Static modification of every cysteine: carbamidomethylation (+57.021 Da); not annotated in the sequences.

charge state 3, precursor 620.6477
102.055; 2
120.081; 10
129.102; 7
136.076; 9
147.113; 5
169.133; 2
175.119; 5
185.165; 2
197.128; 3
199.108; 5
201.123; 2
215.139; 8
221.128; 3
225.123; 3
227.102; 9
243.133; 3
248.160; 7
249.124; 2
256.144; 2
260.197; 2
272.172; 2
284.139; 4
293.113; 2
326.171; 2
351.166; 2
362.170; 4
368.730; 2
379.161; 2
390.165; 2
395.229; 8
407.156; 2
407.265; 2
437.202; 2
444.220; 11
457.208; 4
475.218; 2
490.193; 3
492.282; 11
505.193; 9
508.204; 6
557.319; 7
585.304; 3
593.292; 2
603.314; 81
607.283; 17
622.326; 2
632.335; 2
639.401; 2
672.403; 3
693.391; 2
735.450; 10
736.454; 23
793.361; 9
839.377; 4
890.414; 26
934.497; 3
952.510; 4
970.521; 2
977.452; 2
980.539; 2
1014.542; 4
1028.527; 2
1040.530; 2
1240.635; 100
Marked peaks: 175.119 is y1 +R, 444.220 is y4 +GPD, 607.283 is y5 +Y, 793.361 is y6 +W, 890.414 is y7 +P, 977.452 is y8 +S, 243.133 is b2 +(+42.01)-TV, 970.521 is b10, 437.202 is y7-NH3++, 225.123 is b2-H2O, 952.510 is b10-H2O, 215.139 is a2, 136.076 is imm Y
Likeliest peptide: (+42.01)-TVAKPVASSSPWYGPDR
Posterior probability: 40%
Not ruled out: none of these [60%]
Observed mass: 1858.921 Da

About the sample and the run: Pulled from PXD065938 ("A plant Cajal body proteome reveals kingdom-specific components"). The sample was prepared from Nicotiana benthamiana. Recorded for this sample: material: leaf nuclear fractions and isolated Cajal bodies; extract: fluorescence-activated sorted nuclei and particles, crosslink reversed; method: label-free, Orbitrap Exploris 480, top20 HCD; pooled peak list. The sample was digested using trypsin. Fragment m/z values are singly charged equivalents where a charge could be assigned, and as recorded otherwise.